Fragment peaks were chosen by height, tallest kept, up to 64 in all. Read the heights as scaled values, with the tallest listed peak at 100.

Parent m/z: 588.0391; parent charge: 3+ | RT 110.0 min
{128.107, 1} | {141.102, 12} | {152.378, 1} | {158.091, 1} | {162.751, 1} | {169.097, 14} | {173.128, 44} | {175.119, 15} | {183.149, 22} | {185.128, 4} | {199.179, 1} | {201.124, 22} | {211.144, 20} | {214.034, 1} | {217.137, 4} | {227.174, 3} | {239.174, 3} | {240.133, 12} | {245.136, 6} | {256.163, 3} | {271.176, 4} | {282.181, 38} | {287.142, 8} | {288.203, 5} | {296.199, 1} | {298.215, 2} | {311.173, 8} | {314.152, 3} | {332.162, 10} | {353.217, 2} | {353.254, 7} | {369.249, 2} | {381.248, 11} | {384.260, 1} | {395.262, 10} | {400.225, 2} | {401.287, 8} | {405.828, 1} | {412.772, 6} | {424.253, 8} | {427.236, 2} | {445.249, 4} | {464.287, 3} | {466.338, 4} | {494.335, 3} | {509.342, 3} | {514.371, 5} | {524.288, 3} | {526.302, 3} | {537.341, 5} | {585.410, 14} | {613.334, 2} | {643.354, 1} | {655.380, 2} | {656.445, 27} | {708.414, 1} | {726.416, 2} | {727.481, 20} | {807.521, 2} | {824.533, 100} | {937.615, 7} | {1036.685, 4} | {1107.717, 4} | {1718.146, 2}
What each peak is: 175.12: y1 +R; 288.20: y2 +L; 401.29: y3 +L; 514.37: y4 +L; 585.41: y5 +A; 656.45: y6 +A; 727.48: y7 +A; 824.53: y8 +P; 412.77: y8++; 937.62: y9 +L; 1036.69: y10 +V; 1107.72: y11 +A; 201.12: b2 +SL; 332.16: b3 +M; 445.25: b4 +L; 655.38: b6 +PI; 726.42: b7 +A; 158.09: y1-NH3; 271.18: y2-NH3; 384.26: y3-NH3; 314.15: b3-H2O; 427.24: b4-H2O; 524.29: b5-H2O; 708.41: b7-H2O; 173.13: a2; 141.10: internal-PA-CO; 169.10: internal-PA; 183.15: internal-LP-CO; 185.13: internal-IA; 199.18: internal-LL-CO; 211.14: internal-LP; 227.17: internal-LL; 240.13: internal-PAA; 256.16: internal-AAL; 282.18: internal-PIA; 298.22: internal-ALL; 311.17: internal-PAAA; 353.22: internal-LPAA; 369.25: internal-AALL; 381.25: internal-PIAV; 395.26: internal-LPIA; 424.25: internal-PAAAL; 494.34: internal-PIAVL; 537.34: internal-PAAALL
Interpretation: SLMLPIAVLPAAALLLR - 0.99
PTMs: none | Chemical formula: C83H148N20O19S | Calculated monoisotopic mass: 1761.0950 Da | Precursor mass error: +0.2 ppm | Bond coverage: 14 of 16 | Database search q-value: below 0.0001 | From protein: PTS system, N-acetylglucosamine-specific IIBC component (nagE, A0A0B6ATV7)

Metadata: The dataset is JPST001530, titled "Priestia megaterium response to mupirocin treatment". The sample was prepared from Priestia megaterium NBRC 15308 = ATCC 14581. Experimental condition: strain: NBRC 15308 (ATCC 14581). The sample was digested using trypsin. The measurements were made on Q Exactive.